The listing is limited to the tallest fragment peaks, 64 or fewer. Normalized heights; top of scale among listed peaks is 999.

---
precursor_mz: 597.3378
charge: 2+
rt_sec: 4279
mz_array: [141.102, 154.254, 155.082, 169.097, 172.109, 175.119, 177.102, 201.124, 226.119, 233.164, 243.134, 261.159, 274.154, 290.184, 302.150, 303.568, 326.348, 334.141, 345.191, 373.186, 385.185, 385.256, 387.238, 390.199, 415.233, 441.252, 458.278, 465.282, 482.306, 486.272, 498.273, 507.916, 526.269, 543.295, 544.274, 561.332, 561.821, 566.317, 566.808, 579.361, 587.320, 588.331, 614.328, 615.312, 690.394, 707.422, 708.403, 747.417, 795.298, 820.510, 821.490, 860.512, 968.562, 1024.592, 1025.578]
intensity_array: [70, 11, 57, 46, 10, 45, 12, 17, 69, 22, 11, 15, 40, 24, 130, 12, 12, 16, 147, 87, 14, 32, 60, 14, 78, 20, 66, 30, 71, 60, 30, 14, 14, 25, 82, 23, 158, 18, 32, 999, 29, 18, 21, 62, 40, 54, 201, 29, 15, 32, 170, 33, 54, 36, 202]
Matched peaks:
* 175.119 = y1
* 385.256 = y3
* 482.306 = y4
* 579.361 = y5
* 290.184 = y5^2
* 708.403 = y6
* 821.490 = y7
* 968.562 = y8
* 1025.578 = y9
* 561.821 = y10^2
* 169.097 = b2
* 226.119 = b3
* 373.186 = b4
* 486.272 = b5
* 615.312 = b6
* 465.282 = y4-NH3
* 141.102 = a2
* 345.191 = a4
* 458.278 = a5
* 587.320 = a6
* 588.331 = precursor-H2O^2
* 155.082 = PG internal
* 233.164 = FL-CO internal
* 243.134 = LQ[+0.9840] internal
* 261.159 = FL internal
* 302.150 = PGF internal
* 390.199 = FLQ[+0.9840] internal
* 415.233 = PGFL internal
* 544.274 = PGFLQ[+0.9840] internal
Rank 1: APGFLQ[+0.9840]PPPLR (confidence 0.99)
Modifications: deamidation on Q6 | Elemental formula: C57H88N14O14 | Monoisotopic mass: 1192.6604 Da | Intensity explained: 83% | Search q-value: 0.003 | Organism: Homo sapiens | Measured neutral mass: 1192.661 Da | Stretches of unproven order: P9-L10

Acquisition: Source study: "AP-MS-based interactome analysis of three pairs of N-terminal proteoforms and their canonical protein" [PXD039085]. Organism of origin: Homo sapiens. Sample details: strain: HEK293T; material: cells (anti-FLAG pull-down from lysate); treatment: bait PAIP1-FLAG canonical (full-length). Protease used: trypsin. Mass spectrometer Q Exactive HF, fragmentation HCD.